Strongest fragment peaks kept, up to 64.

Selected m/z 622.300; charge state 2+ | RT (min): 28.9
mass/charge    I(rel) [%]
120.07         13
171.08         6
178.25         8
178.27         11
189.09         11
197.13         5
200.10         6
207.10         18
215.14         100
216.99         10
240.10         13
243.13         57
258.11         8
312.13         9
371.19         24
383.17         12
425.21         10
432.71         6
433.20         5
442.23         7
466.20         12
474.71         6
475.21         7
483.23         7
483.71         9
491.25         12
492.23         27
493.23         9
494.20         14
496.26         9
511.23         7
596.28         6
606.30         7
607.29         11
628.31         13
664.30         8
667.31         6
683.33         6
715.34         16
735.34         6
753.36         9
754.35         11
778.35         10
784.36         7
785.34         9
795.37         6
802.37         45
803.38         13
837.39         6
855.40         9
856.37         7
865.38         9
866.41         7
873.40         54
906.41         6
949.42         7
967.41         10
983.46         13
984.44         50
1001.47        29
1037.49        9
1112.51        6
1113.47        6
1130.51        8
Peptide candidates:
1. LEQASSHIGNST, secure, 99%
Mods: none
Calculated monoisotopic mass: 1242.5840 Da
Matched intensity: 71%
Protein match: Atlastin-3 (ATL3, Q6DD88)
Protein's organism: Homo sapiens
Residues the ladder does not order: I8-N10
Fragment matches: 120.07 (y1) | 189.09 (y2-H2O) | 200.10 (internal QA) | 207.10 (y2) | 215.14 (a2) | 240.10 (internal EQ-H2O) | 243.13 (b2) | 258.11 (internal EQ) | 312.13 (internal SSH) | 371.19 (b3) | 383.17 (internal ASSH) | 425.21 (b8-NH3 2+) | 442.23 (b4) | 491.25 (y5) | 492.23 (y10-H2O 2+) | 628.31 (y6) | 715.34 (y7) | 735.34 (b7-H2O) | 753.36 (b7) | 784.36 (y8-H2O) | 785.34 (y8-NH3) | 802.37 (y8) | 855.40 (y9-H2O) | 856.37 (y9-NH3) | 873.40 (y9) | 983.46 (y10-H2O) | 984.44 (y10-NH3) | 1001.47 (y10) | 1037.49 (b10) | 1112.51 (y11-H2O) | 1113.47 (y11-NH3) | 1130.51 (y11)

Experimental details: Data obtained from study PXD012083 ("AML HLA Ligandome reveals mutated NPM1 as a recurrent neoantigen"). The sample was obtained from Homo sapiens. Sample conditions: clinical group: acute myeloid leukemia; extract: HLA-bound peptides (immunoprecipitation). The peptides under study were measured in the absence of a protease digestion step. MS/MS fragmentation: HCD.